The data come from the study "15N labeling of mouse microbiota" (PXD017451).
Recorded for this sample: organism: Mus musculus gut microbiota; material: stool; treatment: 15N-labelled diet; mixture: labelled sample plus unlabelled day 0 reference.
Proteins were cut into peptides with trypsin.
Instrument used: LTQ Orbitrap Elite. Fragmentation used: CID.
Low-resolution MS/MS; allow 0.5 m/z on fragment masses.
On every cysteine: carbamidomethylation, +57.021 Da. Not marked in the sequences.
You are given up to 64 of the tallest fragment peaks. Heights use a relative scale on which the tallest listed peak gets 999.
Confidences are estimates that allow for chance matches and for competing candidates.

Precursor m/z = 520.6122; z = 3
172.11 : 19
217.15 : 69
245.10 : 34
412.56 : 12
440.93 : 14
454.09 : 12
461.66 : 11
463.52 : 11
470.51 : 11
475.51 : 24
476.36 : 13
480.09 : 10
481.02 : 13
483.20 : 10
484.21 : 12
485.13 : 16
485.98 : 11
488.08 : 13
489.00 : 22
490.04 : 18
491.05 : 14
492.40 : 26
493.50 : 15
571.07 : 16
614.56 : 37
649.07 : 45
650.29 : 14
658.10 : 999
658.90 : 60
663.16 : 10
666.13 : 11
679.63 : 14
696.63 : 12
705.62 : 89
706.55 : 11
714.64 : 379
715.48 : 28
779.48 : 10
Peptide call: MLSSFLTEDLFKK as its M+1 isotope (90%)
PTMs: none
Chemical formula: C72H115N15O21S
Calculated monoisotopic mass: 1557.8113 Da
Intensity explained: 77%
Residues whose order the peaks leave open: S4-K13
Peak identities: y11^2+ 658.10; y12^2+ 714.64; y12-H2O^2+ 705.62; a2 217.15; y11-H2O^2+ 649.07; y10^2+ 614.56; b2 245.10